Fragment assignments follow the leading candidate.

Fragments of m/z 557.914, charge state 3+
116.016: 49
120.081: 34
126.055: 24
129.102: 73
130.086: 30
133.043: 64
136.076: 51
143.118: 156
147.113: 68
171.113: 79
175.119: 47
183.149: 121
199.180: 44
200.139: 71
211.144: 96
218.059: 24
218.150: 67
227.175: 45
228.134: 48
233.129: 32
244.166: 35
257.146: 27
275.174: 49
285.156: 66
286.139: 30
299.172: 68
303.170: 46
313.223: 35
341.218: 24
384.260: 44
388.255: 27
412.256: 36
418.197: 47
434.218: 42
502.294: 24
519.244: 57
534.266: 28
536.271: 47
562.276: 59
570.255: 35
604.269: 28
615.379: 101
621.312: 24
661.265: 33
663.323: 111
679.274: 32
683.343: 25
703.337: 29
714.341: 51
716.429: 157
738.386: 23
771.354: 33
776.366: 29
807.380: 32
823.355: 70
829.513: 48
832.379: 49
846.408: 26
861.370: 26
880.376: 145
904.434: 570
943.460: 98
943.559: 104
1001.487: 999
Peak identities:
Imm-C(cam) 133.04
Imm-Y 136.08
y1+ 175.12
a2+ 275.17
b2-H2O+ 285.16
b2+ 303.17
b3+ 418.20
y3+ 434.22
b4+ 519.24
y4+ 562.28
b5-H2O+ 661.27
y5+ 663.32
b5+ 679.27
y6+ 823.36
y7+ 880.38
Candidate sequences:
* (+26.02)-IYDTC(+57.02)IGC(+57.02)TQC(+57.02)VR - 0.85
Mods: an acetaldehyde adduct on the N-terminus, carbamidomethylation on C5, carbamidomethylation on C8 and carbamidomethylation on C11
Theoretical neutral mass: 1670.7215 Da
Matched intensity: 19%
Bond coverage: 10 of 12
From protein: Photosystem I iron-sulfur center (psaC, Q3C1Q3)
Location: 7-19
Order not fixed by the main ion series: I1-Y2, C11-V12

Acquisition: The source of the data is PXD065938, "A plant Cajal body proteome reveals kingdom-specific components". The analysed material came from Nicotiana benthamiana. The sample: material: leaf nuclear fractions and isolated Cajal bodies; extract: fluorescence-activated sorted nuclei and particles, crosslink reversed; method: label-free, Orbitrap Exploris 480, top20 HCD; pooled peak list. The proteins had been digested by trypsin. Note that fragments of known charge are reported as if singly charged.